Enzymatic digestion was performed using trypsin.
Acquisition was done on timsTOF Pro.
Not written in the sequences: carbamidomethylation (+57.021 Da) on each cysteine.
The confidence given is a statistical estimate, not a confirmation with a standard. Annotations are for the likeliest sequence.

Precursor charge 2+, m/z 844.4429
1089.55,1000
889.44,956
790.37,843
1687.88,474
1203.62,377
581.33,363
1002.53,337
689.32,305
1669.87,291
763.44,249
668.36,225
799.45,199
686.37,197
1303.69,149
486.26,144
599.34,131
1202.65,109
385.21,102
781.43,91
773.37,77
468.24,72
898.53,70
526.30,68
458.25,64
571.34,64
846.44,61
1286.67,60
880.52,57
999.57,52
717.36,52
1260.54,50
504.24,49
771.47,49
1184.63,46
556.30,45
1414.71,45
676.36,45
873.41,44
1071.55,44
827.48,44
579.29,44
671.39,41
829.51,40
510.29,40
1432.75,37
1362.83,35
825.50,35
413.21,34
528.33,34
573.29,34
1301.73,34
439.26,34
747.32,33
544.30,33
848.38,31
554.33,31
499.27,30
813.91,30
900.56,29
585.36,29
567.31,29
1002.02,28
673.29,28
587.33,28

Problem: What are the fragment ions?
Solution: 504.24 [y4], 689.32 [y6], 790.37 [y7], 889.44 [y8], 1002.53 [y9], 1089.55 [y10], 1202.65 [y11], 1303.69 [y12], 1432.75 [y13], 385.21 [b4], 486.26 [b5], 599.34 [b6], 686.37 [b7], 799.45 [b8], 898.53 [b9], 999.57 [b10], 1071.55 [y10-H2O], 1184.63 [y11-H2O], 1286.67 [y12-NH3], 1414.71 [y13-H2O], 468.24 [b5-H2O], 581.33 [b6-H2O], 668.36 [b7-H2O], 880.52 [b9-H2O], 571.34 [a6], 1687.88 [precursor]

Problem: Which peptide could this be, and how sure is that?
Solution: AALETLSIVTNADVDR
P(correct): 99%
Runners-up: none close

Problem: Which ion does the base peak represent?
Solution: The identity of the m/z 1089.55 peak is y10: the last 10 residues (SIVTNADVDR), charge 1+.

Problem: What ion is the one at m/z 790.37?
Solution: m/z 790.37 is y7: the last 7 residues (TNADVDR), charge 1+.